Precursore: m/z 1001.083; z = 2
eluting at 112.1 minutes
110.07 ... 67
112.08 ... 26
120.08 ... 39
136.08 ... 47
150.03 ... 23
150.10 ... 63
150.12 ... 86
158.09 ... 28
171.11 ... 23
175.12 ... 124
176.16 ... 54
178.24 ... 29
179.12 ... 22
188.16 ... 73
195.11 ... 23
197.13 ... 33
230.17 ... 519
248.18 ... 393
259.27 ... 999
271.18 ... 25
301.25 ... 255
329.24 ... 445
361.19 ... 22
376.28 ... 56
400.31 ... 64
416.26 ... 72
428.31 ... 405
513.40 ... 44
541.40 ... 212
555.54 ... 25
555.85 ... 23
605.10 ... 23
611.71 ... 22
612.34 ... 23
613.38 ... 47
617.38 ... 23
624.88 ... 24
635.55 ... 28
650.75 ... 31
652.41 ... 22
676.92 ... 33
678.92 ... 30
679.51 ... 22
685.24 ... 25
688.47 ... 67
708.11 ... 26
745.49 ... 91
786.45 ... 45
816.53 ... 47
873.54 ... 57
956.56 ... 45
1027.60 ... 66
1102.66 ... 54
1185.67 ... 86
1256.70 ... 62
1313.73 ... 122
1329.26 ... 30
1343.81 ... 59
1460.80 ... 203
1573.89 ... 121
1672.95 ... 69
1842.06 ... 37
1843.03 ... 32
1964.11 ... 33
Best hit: [TMT6plex]-VVIFGAGTAGIGIAEQLR 99%
Chemical formula: C88[13C]4H154N23[15N]O25
Monoisotopic mass: 2000.1622 Da
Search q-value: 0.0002
Protein: NAD-dependent malic enzyme 3 (malS, O34389)
Location: 301-318
Protein's organism: Bacillus subtilis
Precursor neutral mass: 2000.151 Da
Stretches of unproven order: G12-E15, Q16-L17
Peak identities:
  120.08 imm. F
  158.09 y1-NH3
  171.11 GI internal
  175.12 y1
  230.17 whole tag
  271.18 y2-NH3
  301.25 a1
  329.24 b1
  400.31 a2
  416.26 y3
  428.31 b2
  513.40 a3
  541.40 b3
  688.47 b4
  745.49 b5
  786.45 y7
  816.53 b6
  873.54 b7
  956.56 y9
  1027.60 y10
  1102.66 b10
  1185.67 y12
  1256.70 y13
  1313.73 y14
  1460.80 y15
  1573.89 y16
  1672.95 y17

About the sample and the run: Species: Bacillus subtilis PY79. The sample: strain: PY79; material: mature spores; extract: high pH reversed-phase peptide fraction; fraction: 8. Proteins were subjected to digestion with trypsin. Spectrometer: Orbitrap Fusion.